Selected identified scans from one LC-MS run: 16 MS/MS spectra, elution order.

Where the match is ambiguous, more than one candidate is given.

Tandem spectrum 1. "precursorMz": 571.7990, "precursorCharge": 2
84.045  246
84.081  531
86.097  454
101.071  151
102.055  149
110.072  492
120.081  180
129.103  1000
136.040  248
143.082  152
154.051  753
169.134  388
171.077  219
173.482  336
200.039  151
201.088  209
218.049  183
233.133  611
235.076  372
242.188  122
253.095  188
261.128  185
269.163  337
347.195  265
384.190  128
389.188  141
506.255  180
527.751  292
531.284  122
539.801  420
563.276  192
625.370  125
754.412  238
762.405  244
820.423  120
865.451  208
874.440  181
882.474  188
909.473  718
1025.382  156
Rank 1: M(ox)LQEKIDHL
Estimated confidence: very strong
Formula: C49H83N13O16S; Bonds covered: 6 of 8; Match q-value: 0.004
Annotated peaks: 233.133 a2; 84.081 imm K-NH3; 110.072 imm H; 86.097 imm L/I; 539.801 precursor-CH4SO²⁺; 269.163 y2; 84.045 imm E-H2O; 754.412 y6; 865.451 y7-NH3; 882.474 y7; 261.128 b2; 874.440 b7; 506.255 b8²⁺; 101.071 imm Q; 102.055 imm E; 389.188 b3; 384.190 y3; 625.370 y5

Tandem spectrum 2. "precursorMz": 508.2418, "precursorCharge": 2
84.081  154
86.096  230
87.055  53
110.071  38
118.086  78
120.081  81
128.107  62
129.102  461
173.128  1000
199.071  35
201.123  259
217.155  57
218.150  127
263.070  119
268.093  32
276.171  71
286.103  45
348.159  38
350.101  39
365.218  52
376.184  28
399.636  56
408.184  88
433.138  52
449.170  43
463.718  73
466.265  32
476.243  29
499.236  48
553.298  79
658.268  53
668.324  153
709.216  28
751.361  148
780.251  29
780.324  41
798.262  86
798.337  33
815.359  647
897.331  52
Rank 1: SIM(ox)DSTFKA
Estimated confidence: very strong
Formula: C43H70N10O16S; Bonds covered: 7 of 8; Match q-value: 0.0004
Annotated peaks: 173.128 a2; 815.359 y7; 201.123 b2; 86.096 imm L/I; 84.081 imm K-NH3; 668.324 y6; 751.361 y7-CH4SO; 218.150 y2; 263.070 M(ox)D internal; 408.184 y7²⁺; 120.081 imm F; 553.298 y5; 463.718 b8²⁺; 276.171 FK internal; 365.218 y3; 499.236 precursor-H2O²⁺; 780.324 b7-H2O; 350.101 M(ox)DS internal; 348.159 b3; 798.337 b7; 466.265 y4; 476.243 precursor-CH4SO²⁺; 376.184 y7-CH4SO²⁺

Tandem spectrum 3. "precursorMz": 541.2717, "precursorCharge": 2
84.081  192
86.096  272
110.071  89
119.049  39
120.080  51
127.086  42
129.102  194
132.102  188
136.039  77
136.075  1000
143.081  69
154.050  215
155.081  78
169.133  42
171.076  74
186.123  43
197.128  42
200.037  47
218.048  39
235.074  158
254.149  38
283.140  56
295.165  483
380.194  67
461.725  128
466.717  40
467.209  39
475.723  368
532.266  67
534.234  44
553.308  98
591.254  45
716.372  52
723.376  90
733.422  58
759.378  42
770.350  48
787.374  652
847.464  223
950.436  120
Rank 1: SM(ox)NGKGPVYL
Estimated confidence: very strong
Formula: C47H76N12O15S; Bonds covered: 6 of 9; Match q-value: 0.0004
Annotated peaks: 136.075 imm Y; 787.374 b8; 295.165 y2; 475.723 b9²⁺; 86.096 imm L/I; 847.464 y8; 84.081 imm K-NH3; 132.102 y1; 235.074 b2; 950.436 b9; 723.376 b8-CH4SO; 155.081 GP internal; 171.076 b2-CH4SO; 532.266 precursor-H2O²⁺; 733.422 y7; 770.350 b8-NH3; 591.254 b6; 534.234 b5; 186.123 GK internal; 127.086 GP-CO internal; 759.378 a8; 169.133 PV-CO internal; 197.128 PV internal; 466.717 b9-H2O²⁺; 467.209 b9-NH3²⁺; 254.149 GPV internal

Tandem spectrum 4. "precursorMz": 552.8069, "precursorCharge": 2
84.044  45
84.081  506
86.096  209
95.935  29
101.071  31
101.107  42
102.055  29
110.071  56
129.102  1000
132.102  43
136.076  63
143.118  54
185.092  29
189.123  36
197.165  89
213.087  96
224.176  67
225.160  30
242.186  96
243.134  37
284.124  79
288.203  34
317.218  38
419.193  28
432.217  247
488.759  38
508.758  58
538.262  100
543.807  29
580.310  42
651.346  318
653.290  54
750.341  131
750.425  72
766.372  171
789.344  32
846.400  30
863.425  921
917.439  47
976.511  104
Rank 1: KLPDAYERL
Estimated confidence: very strong
Formula: C50H81N13O15; Bonds covered: 7 of 8; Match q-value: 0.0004
Annotated peaks: 863.425 y7; 84.081 imm K-NH3; 651.346 y5; 432.217 y7²⁺; 86.096 imm L/I; 766.372 y6; 976.511 y8; 242.186 b2; 213.087 PD internal; 284.124 PDA internal; 224.176 b2-H2O; 136.076 imm Y; 84.044 imm E-H2O; 132.102 y1; 580.310 y4; 101.107 a1; 488.759 y8²⁺; 288.203 y2; 846.400 y7-NH3; 225.160 b2-NH3; 185.092 PD-CO internal; 102.055 imm E

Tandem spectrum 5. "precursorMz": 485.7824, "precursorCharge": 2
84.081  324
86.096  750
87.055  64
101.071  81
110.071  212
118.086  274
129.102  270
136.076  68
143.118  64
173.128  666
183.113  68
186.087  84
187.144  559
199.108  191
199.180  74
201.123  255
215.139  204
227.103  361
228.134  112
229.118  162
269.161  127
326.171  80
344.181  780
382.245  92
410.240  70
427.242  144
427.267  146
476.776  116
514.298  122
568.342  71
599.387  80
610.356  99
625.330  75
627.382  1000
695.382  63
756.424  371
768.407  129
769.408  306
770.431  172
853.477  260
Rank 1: SLKANIPEV
Estimated confidence: very strong
Formula: C43H75N11O14; Bonds covered: 4 of 8; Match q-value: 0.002
Annotated peaks: 627.382 b6; 344.181 y3; 86.096 imm L/I; 173.128 a2; 227.103 PE internal; 84.081 imm K-NH3; 118.086 y1; 853.477 b8; 201.123 b2; 199.108 PE-CO internal; 229.118 y2-H2O; 427.267 LKAN internal; 427.242 b8²⁺; 514.298 b5; 476.776 precursor-H2O²⁺; 228.134 NI internal; 610.356 b6-NH3; 382.245 b4-H2O; 186.087 AN internal; 599.387 a6; 326.171 y3-H2O; 183.113 b2-H2O; 87.055 imm N

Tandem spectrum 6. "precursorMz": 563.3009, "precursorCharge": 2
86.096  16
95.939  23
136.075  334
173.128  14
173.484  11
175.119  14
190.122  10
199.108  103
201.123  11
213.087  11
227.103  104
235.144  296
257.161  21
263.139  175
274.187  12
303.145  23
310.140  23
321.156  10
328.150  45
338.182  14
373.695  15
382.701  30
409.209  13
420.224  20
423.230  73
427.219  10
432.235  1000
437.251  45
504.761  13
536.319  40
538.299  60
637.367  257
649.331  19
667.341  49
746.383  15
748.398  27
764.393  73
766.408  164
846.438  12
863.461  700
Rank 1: YVPETVYRV
Estimated confidence: very strong
Formula: C53H80N12O15; Bonds covered: 7 of 8; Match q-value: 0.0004
Annotated peaks: 432.235 y7²⁺; 863.461 y7; 136.075 imm Y; 235.144 a2; 637.367 y5; 263.139 b2; 766.408 y6; 227.103 PE internal; 199.108 PE-CO internal; 423.230 y7-H2O²⁺; 328.150 PET internal; 437.251 y3; 536.319 y4; 748.398 y6-H2O; 310.140 PET-H2O internal; 257.161 y2-NH3; 420.224 y3-NH3; 746.383 PETVYR internal; 173.128 TV-CO internal; 504.761 b8²⁺; 274.187 y2; 846.438 y7-NH3; 201.123 TV internal; 427.219 VPET internal

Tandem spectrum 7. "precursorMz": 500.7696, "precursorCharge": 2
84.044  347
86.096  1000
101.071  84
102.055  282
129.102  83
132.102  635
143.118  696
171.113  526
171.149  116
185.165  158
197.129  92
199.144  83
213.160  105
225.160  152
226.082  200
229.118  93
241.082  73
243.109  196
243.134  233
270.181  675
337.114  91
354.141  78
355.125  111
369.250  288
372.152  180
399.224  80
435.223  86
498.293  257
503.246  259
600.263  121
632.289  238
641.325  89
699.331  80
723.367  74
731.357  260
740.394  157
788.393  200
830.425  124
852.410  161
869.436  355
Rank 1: GLVVENQEL
Estimated confidence: very strong
Formula: C43H73N11O16; Bonds covered: 6 of 8; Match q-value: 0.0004
Annotated peaks: 86.096 imm L/I; 143.118 a2; 270.181 b3; 132.102 y1; 171.113 b2; 869.436 b8; 84.044 imm E-H2O; 369.250 b4; 102.055 imm E; 731.357 y6; 503.246 y4; 498.293 b5; 632.289 y5; 243.134 y2-H2O; 243.109 NQ internal; 372.152 ENQ internal; 852.410 b8-NH3; 185.165 LV-CO internal; 740.394 b7; 830.425 y7; 171.149 VV-CO internal; 213.160 LV internal; 229.118 VE internal; 101.071 imm Q; 199.144 VV internal; 354.141 ENQ-H2O internal; 723.367 b7-NH3

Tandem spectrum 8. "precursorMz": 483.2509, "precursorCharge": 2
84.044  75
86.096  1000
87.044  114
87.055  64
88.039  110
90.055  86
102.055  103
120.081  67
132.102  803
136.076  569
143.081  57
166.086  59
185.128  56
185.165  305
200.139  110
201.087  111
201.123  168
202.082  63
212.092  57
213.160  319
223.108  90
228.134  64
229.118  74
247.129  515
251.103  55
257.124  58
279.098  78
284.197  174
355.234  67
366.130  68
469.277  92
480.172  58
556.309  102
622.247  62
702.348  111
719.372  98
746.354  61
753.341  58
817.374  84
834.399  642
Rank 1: VLAANSYDL
Estimated confidence: very strong
Formula: C43H68N10O15; Bonds covered: 7 of 8; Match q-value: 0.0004
Annotated peaks: 86.096 imm L/I; 132.102 y1; 834.399 b8; 136.076 imm Y; 247.129 y2; 213.160 b2; 185.165 a2; 284.197 b3; 702.348 b7-NH3; 88.039 imm D; 556.309 b6; 719.372 b7; 469.277 b5; 223.108 SY-CO internal; 817.374 b8-NH3; 279.098 YD internal; 229.118 y2-H2O; 366.130 SYD internal; 355.234 b4; 87.055 imm N; 202.082 NS internal; 753.341 y7; 480.172 NSYD internal; 257.124 AAN internal; 143.081 AA internal; 185.128 LA internal; 251.103 SY internal

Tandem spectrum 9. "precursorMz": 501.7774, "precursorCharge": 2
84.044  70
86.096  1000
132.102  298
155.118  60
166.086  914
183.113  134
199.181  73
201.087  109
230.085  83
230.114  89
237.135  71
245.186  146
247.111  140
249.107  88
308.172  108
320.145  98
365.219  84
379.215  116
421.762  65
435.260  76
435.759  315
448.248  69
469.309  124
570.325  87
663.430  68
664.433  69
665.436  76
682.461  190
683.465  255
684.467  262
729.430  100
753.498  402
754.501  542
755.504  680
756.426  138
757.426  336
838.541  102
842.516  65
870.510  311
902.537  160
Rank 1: TQLQVLTEA
Estimated confidence: strong
Formula: C43H75N11O16; Bonds covered: 3 of 8; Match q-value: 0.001
Annotated peaks: 86.096 imm L/I; 756.426 y7-NH3; 201.087 y2-H2O; 320.145 y3; 230.114 b2; 570.325 b5; 84.044 imm E-H2O

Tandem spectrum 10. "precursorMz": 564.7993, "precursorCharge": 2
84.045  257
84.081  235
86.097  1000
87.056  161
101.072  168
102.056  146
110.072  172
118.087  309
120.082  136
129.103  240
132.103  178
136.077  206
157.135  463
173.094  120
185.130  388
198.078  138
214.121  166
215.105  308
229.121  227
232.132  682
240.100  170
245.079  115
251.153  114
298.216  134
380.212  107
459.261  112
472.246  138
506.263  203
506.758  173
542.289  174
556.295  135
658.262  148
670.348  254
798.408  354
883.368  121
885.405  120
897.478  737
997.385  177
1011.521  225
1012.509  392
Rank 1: ALLDEQQVNV
Estimated confidence: very strong
Formula: C48H81N13O18; Bonds covered: 7 of 9; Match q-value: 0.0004
Annotated peaks: 86.097 imm L/I; 897.478 b8; 232.132 y2; 157.135 a2; 185.130 b2; 798.408 b7; 118.087 y1; 215.105 y2-NH3; 84.045 imm E-H2O; 670.348 b6; 229.121 LD internal; 1011.521 b9; 542.289 b5; 101.072 imm Q; 214.121 y2-H2O; 87.056 imm N; 102.056 imm E; 556.295 precursor-NH3²⁺; 298.216 b3; 245.079 DE internal; 459.261 y4

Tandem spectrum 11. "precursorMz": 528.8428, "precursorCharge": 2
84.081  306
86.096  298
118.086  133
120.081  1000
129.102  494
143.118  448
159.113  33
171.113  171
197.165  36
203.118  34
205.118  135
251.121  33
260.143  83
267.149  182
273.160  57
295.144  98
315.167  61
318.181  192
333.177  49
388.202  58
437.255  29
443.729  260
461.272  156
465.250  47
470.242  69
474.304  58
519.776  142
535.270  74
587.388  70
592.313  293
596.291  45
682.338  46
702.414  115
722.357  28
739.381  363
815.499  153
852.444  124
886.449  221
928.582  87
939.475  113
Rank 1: KLLDRLLSV
Estimated confidence: very strong
Formula: C48H89N13O13; Bonds covered: 6 of 8; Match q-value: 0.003
Annotated peaks: 84.081 imm K-NH3; 86.096 imm L/I; 815.499 y7; 205.118 y2; 118.086 y1; 702.414 y6; 928.582 y8; 587.388 y5

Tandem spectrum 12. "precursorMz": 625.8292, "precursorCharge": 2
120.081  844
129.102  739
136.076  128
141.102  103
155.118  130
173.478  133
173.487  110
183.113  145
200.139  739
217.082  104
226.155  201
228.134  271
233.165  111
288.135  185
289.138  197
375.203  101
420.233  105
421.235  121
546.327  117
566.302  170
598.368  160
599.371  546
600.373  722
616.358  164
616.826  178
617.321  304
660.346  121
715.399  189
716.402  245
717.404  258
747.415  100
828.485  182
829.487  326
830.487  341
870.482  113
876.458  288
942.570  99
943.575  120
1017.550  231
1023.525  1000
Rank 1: NLFERPLFNT
Estimated confidence: very strong
Formula: C58H87N15O16; Bonds covered: 7 of 9; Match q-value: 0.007
Annotated peaks: 1023.525 y8; 120.081 imm F; 200.139 a2; 617.321 precursor-NH3²⁺; 876.458 y7; 228.134 b2; 1017.550 b8; 616.826 precursor-H2O²⁺; 566.302 b9²⁺; 660.346 b5; 870.482 b7; 217.082 y2-NH3; 375.203 b3; 747.415 y6

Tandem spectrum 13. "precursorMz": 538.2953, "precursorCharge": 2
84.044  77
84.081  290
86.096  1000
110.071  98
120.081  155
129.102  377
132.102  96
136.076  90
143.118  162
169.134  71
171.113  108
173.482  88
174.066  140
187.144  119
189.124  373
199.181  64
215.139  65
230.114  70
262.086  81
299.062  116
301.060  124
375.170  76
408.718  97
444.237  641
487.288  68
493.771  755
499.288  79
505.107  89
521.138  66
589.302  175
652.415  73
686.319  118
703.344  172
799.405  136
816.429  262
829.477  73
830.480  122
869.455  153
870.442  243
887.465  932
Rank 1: TLM(ox)NLGGLAVA
Estimated confidence: very strong
Formula: C46H82N12O15S; Bonds covered: 5 of 10; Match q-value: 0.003
Annotated peaks: 86.096 imm L/I; 887.465 b9; 189.124 y2; 816.429 b8; 870.442 b9-NH3; 589.302 b5; 703.344 b7; 869.455 b9-H2O; 799.405 b8-NH3; 187.144 a2; 686.319 b7-NH3; 171.113 y2-H2O; 262.086 M(ox)N internal; 375.170 LM(ox)N internal; 487.288 y6; 215.139 b2

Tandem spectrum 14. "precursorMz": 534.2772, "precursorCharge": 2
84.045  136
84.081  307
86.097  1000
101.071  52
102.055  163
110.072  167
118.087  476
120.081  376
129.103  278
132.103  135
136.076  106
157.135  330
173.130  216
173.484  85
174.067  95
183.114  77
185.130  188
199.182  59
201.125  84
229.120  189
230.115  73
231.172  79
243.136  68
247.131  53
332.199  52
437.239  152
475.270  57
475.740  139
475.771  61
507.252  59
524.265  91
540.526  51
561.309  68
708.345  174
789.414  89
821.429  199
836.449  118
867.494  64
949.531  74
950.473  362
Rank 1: ALFTQM(ox)LEV
Estimated confidence: very strong
Formula: C48H78N10O15S; Bonds covered: 6 of 8; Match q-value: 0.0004
Annotated peaks: 86.097 imm L/I; 118.087 y1; 120.081 imm F; 950.473 b8; 157.135 a2; 821.429 b7; 229.120 y2-H2O; 185.130 b2; 708.345 b6; 102.055 imm E; 84.045 imm E-H2O; 230.115 TQ internal; 561.309 b5; 243.136 LE internal; 507.252 y4; 247.131 y2; 101.071 imm Q; 332.199 b3

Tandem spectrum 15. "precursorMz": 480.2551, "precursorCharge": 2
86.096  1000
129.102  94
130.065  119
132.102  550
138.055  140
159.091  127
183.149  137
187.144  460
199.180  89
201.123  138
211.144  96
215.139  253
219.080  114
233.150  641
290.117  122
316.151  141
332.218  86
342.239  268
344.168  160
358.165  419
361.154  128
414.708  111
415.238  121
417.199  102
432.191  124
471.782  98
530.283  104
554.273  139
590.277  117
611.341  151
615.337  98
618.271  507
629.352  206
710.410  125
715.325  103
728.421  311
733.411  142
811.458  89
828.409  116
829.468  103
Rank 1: AM(ox)AAAWPLL
Estimated confidence: very strong
Formula: C45H70N10O11S; Bonds covered: 7 of 8; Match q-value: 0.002
Annotated peaks: 86.096 imm L/I; 132.102 y1; 618.271 b6; 342.239 y3; 554.273 b6-CH4SO; 361.154 b4; 159.091 imm W; 432.191 b5; 290.117 b3; 590.277 a6; 828.409 b8; 219.080 b2; 715.325 b7
Further peaks fit a co-eluting peptide: TLSDIVVTL/2 at m/z 480.78, with 215.139 b2; 233.150 y2; 332.218 y3; 417.199 b4; 530.283 b5; 629.352 b6; 728.421 b7; 829.468 b8

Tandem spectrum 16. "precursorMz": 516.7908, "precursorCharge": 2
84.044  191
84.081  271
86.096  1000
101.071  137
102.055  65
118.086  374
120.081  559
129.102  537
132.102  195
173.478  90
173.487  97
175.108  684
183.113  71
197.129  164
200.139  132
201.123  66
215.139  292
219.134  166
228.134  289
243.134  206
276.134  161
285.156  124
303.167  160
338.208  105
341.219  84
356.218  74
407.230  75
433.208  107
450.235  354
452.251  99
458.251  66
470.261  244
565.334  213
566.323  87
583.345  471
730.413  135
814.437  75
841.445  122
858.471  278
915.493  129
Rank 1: EILNIFQGV
Estimated confidence: very strong
Formula: C48H77N11O14; Bonds covered: 7 of 8; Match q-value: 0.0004
Annotated peaks: 86.096 imm L/I; 175.108 y2; 120.081 imm F; 583.345 b5; 118.086 y1; 450.235 y4; 215.139 a2; 228.134 LN internal; 858.471 b7; 470.261 b4; 565.334 b5-H2O; 243.134 b2; 84.044 imm E-H2O; 276.134 FQ internal; 303.167 y3; 101.071 imm Q; 730.413 b6; 200.139 LN-CO internal; 915.493 b8; 285.156 y3-H2O; 841.445 b7-NH3; 433.208 y4-NH3; 338.208 b3-H2O; 452.251 b4-H2O; 566.323 b5-NH3; 341.219 ILN internal; 356.218 b3; 102.055 a1

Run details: The sample is from Homo sapiens. HLA-I complexes from SK-N-MC/HLA-A*02:01 cells were immunoprecipitated (bb7.2 then w6/32) and acid-eluted. Peptides were fractionated on monolithic C18 RP-HPLC into pools, then analysed label-free on an Orbitrap Fusion. Sample conditions: run type: fraction series; strain: SK-N-MC expressing HLA-A*02:01; material: cells; health: Ewing sarcoma; treatment: interferon gamma; dose: 100 IU/mL; time: 24 h; extract: HLA class I peptides (bb7.2 immunoprecipitation); fraction: 8. Digestion: none; peptides measured without protease treatment. Acquisition: HCD on Orbitrap Fusion.